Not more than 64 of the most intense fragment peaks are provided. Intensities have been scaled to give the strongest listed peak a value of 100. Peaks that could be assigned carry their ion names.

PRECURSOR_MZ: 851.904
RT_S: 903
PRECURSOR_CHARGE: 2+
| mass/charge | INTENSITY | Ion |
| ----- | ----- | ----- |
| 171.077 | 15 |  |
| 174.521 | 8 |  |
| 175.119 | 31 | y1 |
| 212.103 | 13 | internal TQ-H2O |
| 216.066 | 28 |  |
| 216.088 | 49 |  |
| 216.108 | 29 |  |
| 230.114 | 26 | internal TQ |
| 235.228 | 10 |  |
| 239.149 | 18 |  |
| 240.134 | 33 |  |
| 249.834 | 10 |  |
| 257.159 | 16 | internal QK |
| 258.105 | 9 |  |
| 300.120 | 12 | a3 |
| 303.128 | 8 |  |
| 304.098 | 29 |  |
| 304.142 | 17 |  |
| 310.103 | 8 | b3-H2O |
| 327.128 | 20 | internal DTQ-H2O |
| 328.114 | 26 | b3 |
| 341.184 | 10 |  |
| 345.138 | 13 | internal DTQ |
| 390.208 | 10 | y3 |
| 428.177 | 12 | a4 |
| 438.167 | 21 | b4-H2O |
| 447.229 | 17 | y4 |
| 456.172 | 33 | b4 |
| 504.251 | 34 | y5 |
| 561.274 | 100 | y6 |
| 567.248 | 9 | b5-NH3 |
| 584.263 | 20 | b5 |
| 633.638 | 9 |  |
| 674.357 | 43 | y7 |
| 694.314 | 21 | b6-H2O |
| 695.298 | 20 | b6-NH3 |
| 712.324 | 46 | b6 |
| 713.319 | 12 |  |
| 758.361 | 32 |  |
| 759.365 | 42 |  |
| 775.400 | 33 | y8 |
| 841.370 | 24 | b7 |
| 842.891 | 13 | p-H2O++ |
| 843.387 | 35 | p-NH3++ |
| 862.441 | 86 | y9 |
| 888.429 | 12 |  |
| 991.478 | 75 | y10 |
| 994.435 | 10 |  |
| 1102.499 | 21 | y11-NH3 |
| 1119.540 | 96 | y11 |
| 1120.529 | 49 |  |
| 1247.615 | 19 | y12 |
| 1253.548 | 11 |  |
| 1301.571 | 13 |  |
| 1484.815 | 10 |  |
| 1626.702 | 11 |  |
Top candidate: [Gln->pyro-Glu]-QDTQKQESTLGGGTNR (prob. 99%)
Mods: cyclisation to pyroglutamate on the N-terminus | Chemical formula: C67H111N23O29 | Calculated mass: 1701.7918 Da | Bonds covered: 12 of 15 | Protein match: Collagen alpha-1(XIV) chain (COL14A1, E1BA17) | Protein positions: 965-980 | Observed mass: 1701.793 Da | Residues the ladder does not order: Q1-T3, T14-N15

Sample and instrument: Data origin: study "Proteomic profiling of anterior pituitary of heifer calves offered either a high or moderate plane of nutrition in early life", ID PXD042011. organism=Bos taurus. The peptides result from digestion with trypsin. Acquisition details: instrument Q Exactive HF, fragmentation HCD.